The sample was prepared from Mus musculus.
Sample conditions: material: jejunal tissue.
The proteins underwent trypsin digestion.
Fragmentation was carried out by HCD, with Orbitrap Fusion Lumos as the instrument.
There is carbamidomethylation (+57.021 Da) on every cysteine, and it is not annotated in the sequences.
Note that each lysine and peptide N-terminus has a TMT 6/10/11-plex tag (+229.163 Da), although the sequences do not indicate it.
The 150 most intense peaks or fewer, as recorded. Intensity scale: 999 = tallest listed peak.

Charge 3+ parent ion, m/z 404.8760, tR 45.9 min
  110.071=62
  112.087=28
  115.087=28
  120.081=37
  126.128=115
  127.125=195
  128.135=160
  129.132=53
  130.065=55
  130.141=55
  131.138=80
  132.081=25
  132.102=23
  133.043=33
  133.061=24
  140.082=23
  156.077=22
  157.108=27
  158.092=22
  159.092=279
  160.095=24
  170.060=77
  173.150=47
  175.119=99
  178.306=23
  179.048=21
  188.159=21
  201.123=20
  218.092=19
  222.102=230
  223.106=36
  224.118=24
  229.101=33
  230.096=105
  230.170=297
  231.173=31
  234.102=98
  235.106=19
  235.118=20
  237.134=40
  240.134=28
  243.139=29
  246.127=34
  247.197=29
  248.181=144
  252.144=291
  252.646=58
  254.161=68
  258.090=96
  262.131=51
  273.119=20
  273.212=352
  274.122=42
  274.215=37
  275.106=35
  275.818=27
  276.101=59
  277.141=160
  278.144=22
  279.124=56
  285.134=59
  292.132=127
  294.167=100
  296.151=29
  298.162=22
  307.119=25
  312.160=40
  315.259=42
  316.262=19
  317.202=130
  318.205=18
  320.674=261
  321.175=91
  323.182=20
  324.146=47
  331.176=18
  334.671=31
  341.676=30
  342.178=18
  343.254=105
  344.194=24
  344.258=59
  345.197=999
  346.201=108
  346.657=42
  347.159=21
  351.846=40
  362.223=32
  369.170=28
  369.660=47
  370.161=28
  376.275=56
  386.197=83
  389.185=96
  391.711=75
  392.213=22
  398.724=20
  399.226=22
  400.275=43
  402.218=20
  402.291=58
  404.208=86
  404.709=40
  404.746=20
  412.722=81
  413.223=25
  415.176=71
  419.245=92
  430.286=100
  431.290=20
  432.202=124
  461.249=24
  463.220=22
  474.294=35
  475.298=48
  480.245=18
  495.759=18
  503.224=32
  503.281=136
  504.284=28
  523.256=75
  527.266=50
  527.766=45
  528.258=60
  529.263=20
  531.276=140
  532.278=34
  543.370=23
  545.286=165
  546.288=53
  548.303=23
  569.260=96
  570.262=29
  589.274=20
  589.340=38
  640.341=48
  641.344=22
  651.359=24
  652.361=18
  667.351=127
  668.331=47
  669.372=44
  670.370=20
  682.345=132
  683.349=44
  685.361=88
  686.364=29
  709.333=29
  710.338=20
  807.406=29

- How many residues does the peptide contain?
  It has 7 residues.

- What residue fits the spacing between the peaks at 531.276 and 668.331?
  The residue matching the gap of 137.055 is histidine (H), residue mass 137.059.

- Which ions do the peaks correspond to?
  y1 132.10 | y2 292.13 | y3 389.19 | y4 545.29 | y5 682.35 | y5 2+ 341.68 | b1 345.20 | b2 531.28 | b3 668.33 | b3 2+ 334.67 | b4 2+ 412.72 | b5 2+ 461.25 | y2-H2O 274.12 | y4-NH3 528.26 | b4-NH3 807.41 | a1 317.20 | a2 503.28 | a3 640.34 | internal-WHR 480.25 | imm H 110.07 | imm R-NH3 112.09 | imm C(cam) 133.04 | imm W 159.09 | tag ion 230.17 | reporter ion 126.13 | reporter ion 127.13 | reporter ion 128.14 | reporter ion 129.13 | reporter ion 130.14 | reporter ion 131.14 | imm W isotope 160.10 | tag ion isotope 231.17 | a1 isotope 318.21 | y5 2+ isotope 342.18 | b1 isotope 346.20 | b4 2+ isotope 413.22 | a2 isotope 504.28 | y4-NH3 isotope 529.26 | b2 isotope 532.28 | y4 isotope 546.29 | a3 isotope 641.34 | y5 isotope 683.35

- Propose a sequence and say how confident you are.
  #1 DWHRPCL	confident, 98%